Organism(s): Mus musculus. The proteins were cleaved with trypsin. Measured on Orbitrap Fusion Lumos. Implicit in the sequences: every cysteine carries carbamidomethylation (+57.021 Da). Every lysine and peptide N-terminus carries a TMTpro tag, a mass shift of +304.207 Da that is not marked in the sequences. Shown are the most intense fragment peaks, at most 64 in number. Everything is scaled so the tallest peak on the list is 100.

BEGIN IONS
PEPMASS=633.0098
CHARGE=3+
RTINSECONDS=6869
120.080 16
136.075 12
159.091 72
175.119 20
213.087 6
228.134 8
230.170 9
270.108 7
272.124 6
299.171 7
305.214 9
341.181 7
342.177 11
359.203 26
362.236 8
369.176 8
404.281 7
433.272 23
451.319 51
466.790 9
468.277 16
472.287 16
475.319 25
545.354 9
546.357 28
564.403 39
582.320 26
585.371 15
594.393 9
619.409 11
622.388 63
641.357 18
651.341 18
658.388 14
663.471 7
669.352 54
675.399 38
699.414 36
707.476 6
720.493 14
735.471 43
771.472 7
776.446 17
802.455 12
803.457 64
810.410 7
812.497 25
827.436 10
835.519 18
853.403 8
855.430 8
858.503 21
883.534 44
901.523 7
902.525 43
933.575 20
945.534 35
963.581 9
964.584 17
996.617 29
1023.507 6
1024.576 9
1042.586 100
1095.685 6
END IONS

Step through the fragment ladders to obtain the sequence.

The uncharged mass of the precursor at m/z 633.0098 (3+) is 1896.008 Da.

Start at 19.018 (water plus a proton) and follow the y series from the C-terminus:
y1 175.119: +156.101 = R
y? 658.388: +483.269 = unidentified residues
y? 771.472: +113.084 = L/I
y? 858.503: +87.031 = S
y? 945.534: +87.031 = S
y? 1042.586: +97.052 = P
From the final y ion to the whole peptide (MH+): 854.43 = unidentified residues

b ions, from the N-terminus, starting at a proton (1.007):
b1 468.277: +467.270 = Y with the terminal +304.21
b2 582.320: +114.043 = N
b3 669.352: +87.032 = S
b4 855.430: +186.078 = W

These steps get as far as YNSWPSSL<gap 483.269>R, leaving the gaps open. Read L as L or I.

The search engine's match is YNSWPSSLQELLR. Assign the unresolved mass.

483.269 = QELL (calculated 483.269)
Calculated mass 1896.007 Da; observed 1896.008 Da.

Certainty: confident
Peak identities: 175.119 -> y1, 658.388 -> y5, 771.472 -> y6, 858.503 -> y7, 945.534 -> y8, 1042.586 -> y9, 468.277 -> b1, 582.320 -> b2, 669.352 -> b3, 855.430 -> b4, 1024.576 -> y9-H2O, 651.341 -> b3-H2O, 641.357 -> a3, 827.436 -> a4, 272.124 -> int. PSS, 136.075 -> imm(Y), 159.091 -> imm(W), 305.214 -> cleaved tag